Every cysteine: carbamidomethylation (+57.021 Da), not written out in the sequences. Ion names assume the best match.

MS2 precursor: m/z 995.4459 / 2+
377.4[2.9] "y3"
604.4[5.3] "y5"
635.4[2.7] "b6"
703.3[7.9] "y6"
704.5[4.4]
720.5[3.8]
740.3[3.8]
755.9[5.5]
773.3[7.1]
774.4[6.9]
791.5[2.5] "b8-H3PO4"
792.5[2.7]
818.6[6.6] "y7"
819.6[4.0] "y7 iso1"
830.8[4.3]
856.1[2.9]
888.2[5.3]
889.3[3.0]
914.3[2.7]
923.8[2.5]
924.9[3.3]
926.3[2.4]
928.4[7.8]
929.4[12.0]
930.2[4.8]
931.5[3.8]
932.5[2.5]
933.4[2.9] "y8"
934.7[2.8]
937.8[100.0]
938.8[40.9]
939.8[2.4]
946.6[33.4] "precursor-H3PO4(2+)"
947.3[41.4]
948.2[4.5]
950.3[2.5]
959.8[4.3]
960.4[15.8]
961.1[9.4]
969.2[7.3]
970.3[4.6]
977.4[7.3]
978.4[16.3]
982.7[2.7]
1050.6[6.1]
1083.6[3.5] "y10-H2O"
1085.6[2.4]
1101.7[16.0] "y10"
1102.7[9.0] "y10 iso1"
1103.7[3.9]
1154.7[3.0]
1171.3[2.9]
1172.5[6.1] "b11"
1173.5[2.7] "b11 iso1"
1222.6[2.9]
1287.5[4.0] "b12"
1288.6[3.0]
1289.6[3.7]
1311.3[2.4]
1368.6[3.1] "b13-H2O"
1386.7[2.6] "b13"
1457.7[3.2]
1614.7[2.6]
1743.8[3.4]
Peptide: SQNGFTSS[+79.9663]PADDVKVETK
Conf.: fairly confident, 85%
Alternatives: SQNGFTS[+79.9663]SPADDVKVETK [doubtful, 10%]
The doubt is over which residue is modified.
Mods: phosphorylation on S8
Monoisotopic mass: 1988.8728 Da
Mass error: +2.2 ppm
Share of listed intensity explained: 23%
Bond coverage: 7 of 17
Stretches of unproven order: S1-T6, S7-S8, P9-A10, K14-V15, E16-K18

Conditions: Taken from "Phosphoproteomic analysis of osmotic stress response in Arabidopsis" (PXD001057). This one is from Arabidopsis thaliana. Seedlings grown in liquid culture 10 d with 14N or 15N nitrogen; mixed 1:1 (treated/control); soluble proteins methanol/chloroform precipitated, trypsin digested, SCX fractionated, TiO2 phosphopeptide enrichment, LC-MS/MS on LTQ Orbitrap. Recorded for this sample: strain: Columbia-0; genotype: wild type; time: 10 d growth, 5 min treatment; medium: modified Murashige and Skoog liquid medium with 1% sucrose; extract: soluble fraction, phosphopeptides enriched by TiO2; fraction: SCX fraction 8. For these measurements the instrument was LTQ Orbitrap. Fragment m/z values are accurate only to about 0.5.